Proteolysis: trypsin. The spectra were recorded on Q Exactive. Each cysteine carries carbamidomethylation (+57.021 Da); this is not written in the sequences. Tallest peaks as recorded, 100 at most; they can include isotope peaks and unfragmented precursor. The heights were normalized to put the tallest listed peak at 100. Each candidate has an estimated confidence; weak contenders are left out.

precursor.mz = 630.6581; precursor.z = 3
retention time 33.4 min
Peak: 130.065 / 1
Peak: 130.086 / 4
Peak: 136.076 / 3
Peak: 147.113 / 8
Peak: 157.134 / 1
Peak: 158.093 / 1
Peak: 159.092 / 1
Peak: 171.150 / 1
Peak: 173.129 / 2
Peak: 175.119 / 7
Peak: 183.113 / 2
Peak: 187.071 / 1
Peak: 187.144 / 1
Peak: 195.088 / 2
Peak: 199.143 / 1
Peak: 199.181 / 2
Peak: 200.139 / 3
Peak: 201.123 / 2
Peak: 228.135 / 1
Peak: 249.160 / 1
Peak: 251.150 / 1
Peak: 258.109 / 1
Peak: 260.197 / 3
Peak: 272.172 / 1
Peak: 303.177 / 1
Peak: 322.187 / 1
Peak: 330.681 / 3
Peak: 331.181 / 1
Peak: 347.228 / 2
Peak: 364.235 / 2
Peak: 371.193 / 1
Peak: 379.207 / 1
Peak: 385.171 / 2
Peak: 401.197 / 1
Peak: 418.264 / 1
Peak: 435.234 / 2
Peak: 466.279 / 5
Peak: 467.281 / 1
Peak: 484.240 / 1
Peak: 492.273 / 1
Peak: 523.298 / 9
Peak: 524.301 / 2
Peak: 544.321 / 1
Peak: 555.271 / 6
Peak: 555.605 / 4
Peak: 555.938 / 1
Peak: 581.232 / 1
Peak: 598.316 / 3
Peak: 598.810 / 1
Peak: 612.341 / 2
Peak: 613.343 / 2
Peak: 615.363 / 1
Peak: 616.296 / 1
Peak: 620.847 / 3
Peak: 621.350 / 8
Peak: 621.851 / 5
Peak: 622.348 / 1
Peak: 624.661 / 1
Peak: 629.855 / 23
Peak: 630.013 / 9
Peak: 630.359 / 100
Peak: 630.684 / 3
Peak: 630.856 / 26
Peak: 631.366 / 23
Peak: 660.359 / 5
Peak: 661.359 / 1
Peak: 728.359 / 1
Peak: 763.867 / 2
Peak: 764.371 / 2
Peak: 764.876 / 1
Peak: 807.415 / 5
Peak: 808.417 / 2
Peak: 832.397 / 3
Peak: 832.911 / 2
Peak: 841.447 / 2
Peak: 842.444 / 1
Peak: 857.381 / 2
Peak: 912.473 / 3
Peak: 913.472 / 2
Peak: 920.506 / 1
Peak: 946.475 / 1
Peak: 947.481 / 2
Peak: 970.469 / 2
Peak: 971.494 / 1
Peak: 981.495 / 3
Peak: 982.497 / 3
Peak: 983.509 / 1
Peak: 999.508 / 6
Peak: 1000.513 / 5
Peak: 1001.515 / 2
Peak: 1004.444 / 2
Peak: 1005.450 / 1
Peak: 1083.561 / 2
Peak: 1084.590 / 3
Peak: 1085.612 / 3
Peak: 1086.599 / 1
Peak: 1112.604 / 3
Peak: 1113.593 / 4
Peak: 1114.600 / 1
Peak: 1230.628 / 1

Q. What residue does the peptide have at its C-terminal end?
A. R = arginine.

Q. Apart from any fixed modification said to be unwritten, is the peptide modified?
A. No modifications to list.

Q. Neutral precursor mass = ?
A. 1888.952 Da, i.e. (m/z − 1.00728) × 3.

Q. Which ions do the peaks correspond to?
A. 175.119 y1 +R; 272.172 y2 +P; 466.279 y4 +PP; 523.298 y5 +G; 660.359 y6 +H; 330.681 y6++; 920.506 y8 +IF; 763.867 y13++; 832.397 y14++ +H; 555.271 y14+++; 364.235 b3 +LLH; 807.415 b7; 970.469 b8 +Y; 1083.561 b9 +I; 1230.628 b10 +F; 158.093 y1-NH3; 199.181 a2; 624.661 precursor-H2O+++; 136.076 immonium Y; 331.181 y6++ isotope; 467.281 y4 isotope; 524.301 y5 isotope; 555.605 y14+++ isotope; 555.938 y14+++ 2nd isotope; 661.359 y6 isotope; 764.371 y13++ isotope; 764.876 y13++ 2nd isotope; 808.417 b7 isotope

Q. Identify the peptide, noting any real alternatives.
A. LLHGEQEYIFHGPPPR - secure, 99%
Probable second peptide in the scan: EAEREILASIK [z=2] - 147.113 y1; 260.197 y2; 347.228 y3; 418.264 y4; 728.359 b6; 841.447 b7; 999.508 b9